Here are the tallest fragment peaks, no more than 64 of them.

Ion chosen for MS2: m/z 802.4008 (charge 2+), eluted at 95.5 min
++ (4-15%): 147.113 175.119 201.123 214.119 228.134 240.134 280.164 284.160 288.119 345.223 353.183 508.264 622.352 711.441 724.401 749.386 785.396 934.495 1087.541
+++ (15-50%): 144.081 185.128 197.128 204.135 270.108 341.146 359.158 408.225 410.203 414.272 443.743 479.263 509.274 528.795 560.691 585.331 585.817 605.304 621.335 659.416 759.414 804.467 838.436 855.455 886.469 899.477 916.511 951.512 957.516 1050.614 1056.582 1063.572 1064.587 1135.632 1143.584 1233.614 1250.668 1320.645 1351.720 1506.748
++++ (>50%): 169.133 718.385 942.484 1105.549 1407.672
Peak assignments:
y1 175.119
y3 508.264
y6 855.455
y7 942.484
y8 1105.549
y9 1233.614
y10 1320.645
y11 1407.672
y12 1506.748
b2 197.128
b3 284.160
y6-NH3 838.436
y8-H2O 1087.541
b4-H2O 353.183
a2 169.133
Peptide: PVSSQYSSFLFWR
Chance of being right: 0.99
Also possible: -
Mods: none | Monoisotopic mass: 1602.7831 Da | Explained intensity: 33% | Bonds covered: 9 of 12 | Stretches of unproven order: S8-L10, F11-W12

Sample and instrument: The specimen is from Homo sapiens. Note that fragmentation was by HCD.